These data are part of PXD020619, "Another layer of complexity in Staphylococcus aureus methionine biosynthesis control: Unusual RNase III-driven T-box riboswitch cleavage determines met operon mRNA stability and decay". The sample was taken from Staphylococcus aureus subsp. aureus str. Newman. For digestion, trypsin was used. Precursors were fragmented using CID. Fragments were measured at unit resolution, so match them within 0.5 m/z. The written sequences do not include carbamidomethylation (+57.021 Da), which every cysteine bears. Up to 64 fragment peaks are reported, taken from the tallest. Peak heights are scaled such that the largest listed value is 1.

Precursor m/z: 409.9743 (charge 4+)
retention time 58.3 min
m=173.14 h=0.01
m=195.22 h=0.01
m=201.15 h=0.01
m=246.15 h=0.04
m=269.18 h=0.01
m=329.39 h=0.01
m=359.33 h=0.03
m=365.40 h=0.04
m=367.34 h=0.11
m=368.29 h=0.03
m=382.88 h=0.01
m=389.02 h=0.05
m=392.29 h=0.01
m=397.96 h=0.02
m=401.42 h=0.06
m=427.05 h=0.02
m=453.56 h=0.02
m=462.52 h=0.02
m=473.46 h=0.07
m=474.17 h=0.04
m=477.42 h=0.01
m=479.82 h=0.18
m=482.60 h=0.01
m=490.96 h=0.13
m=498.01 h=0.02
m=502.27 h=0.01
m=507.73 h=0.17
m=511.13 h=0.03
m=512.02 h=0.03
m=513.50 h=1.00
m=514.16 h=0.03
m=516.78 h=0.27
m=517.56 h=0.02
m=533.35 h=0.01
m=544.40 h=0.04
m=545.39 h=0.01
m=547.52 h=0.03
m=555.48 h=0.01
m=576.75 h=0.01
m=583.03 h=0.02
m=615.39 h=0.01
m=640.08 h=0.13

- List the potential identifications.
  VTREEVEHIANLAR 0.99

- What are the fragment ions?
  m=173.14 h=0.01 unassigned
m=195.22 h=0.01 unassigned
m=201.15 h=0.01 unassigned
m=246.15 h=0.04 y2
m=269.18 h=0.01 unassigned
m=329.39 h=0.01 unassigned
m=359.33 h=0.03 y3
m=365.40 h=0.04 unassigned
m=367.34 h=0.11 unassigned
m=368.29 h=0.03 unassigned
m=382.88 h=0.01 unassigned
m=389.02 h=0.05 unassigned
m=392.29 h=0.01 unassigned
m=397.96 h=0.02 unassigned
m=401.42 h=0.06 unassigned
m=427.05 h=0.02 unassigned
m=453.56 h=0.02 unassigned
m=462.52 h=0.02 y8 2+
m=473.46 h=0.07 y4
m=474.17 h=0.04 unassigned
m=477.42 h=0.01 unassigned
m=479.82 h=0.18 y12 3+
m=482.60 h=0.01 unassigned
m=490.96 h=0.13 b8 2+
m=498.01 h=0.02 unassigned
m=502.27 h=0.01 unassigned
m=507.73 h=0.17 y13-H2O 3+ or y13-NH3 3+
m=511.13 h=0.03 unassigned
m=512.02 h=0.03 unassigned
m=513.50 h=1.00 y13 3+
m=514.16 h=0.03 unassigned
m=516.78 h=0.27 unassigned
m=517.56 h=0.02 unassigned
m=533.35 h=0.01 unassigned
m=544.40 h=0.04 y5
m=545.39 h=0.01 y5 M+1
m=547.52 h=0.03 b9 2+
m=555.48 h=0.01 unassigned
m=576.75 h=0.01 unassigned
m=583.03 h=0.02 b10 2+
m=615.39 h=0.01 unassigned
m=640.08 h=0.13 b11 2+

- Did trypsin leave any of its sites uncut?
  1, located after R3.

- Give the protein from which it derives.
  Aspartyl/glutamyl-tRNA(Asn/Gln) amidotransferase subunit C (gatC, A6QIC9), residues 4 to 17.